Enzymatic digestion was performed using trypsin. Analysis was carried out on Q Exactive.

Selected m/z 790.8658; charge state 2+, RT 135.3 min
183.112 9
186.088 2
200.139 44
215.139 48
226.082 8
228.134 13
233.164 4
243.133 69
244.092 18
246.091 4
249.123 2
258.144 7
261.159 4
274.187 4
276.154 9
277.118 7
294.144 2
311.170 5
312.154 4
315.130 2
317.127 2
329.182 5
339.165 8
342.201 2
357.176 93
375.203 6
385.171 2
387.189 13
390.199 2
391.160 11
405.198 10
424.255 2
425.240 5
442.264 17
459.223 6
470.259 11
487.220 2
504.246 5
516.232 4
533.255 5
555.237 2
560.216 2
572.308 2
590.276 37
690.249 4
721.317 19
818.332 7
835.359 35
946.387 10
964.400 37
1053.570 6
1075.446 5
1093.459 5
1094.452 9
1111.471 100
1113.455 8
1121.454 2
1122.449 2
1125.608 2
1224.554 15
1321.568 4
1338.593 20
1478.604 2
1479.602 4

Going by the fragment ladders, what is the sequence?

Precursor record: m/z 790.8658 | charge 2+ | neutral mass 1579.717 Da.

y series, read from the C-terminus, starting from water plus a proton (19.018):
y2 276.154: +257.136 = a gap that could be A + W, or E + K, or R + T
y3 405.198: +129.044 = E
y4 533.255: +128.057 = Q
y5 590.276: +57.021 = G
y6 721.317: +131.041 = M
y7 835.359: +114.042 = N
y8 964.400: +129.041 = E
y9 1111.471: +147.071 = F
y10 1224.554: +113.083 = L/I
y11 1338.593: +114.039 = N
Step from the last y ion to MH+: 242.13 = a gap that could be E + L/I, or K + N

The b-ion series, read from the N-terminus, with a start of 1.007 (one proton):
b2 243.133: +242.126 = a gap that could be E + L/I, or K + N
b3 357.176: +114.043 = N
b4 470.259: +113.083 = L/I

Partial sequence: {242.126}NLFENMGQE{257.136}. Read L as L or I.

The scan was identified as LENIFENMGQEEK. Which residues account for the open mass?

Gap 242.126 -> LE (242.127)
Gap 257.136 -> EK (257.138)
Total: 1579.719 Da calculated, 1579.717 Da from the precursor.

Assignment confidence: secure, 99%
Matched peaks: 186.088 (internal GQ) | 200.139 (internal NI-CO) | 215.139 (a2) | 226.082 (internal EN-H2O) | 228.134 (internal NI) | 233.164 (internal IF-CO) | 243.133 (b2) | 244.092 (internal EN) | 246.091 (internal NM) | 249.123 (internal FE-CO) | 258.144 (y2-H2O) | 261.159 (internal IF) | 276.154 (y2) | 277.118 (internal FE) | 315.130 (internal GQE) | 317.127 (internal MGQ) | 329.182 (a3) | 339.165 (b3-H2O) | 357.176 (b3) | 375.203 (internal NIF) | 387.189 (y3-H2O) | 390.199 (internal IFE) | 391.160 (internal FEN) | 405.198 (y3) | 442.264 (a4) | 470.259 (b4) | 504.246 (internal ENIF) | 516.232 (y4-NH3) | 533.255 (y4) | 590.276 (y5) | 721.317 (y6) | 818.332 (y7-NH3) | 835.359 (y7) | 946.387 (y8-H2O) | 964.400 (y8) | 1093.459 (y9-H2O) | 1094.452 (y9-NH3) | 1111.471 (y9) | 1224.554 (y10) | 1321.568 (y11-NH3) | 1338.593 (y11)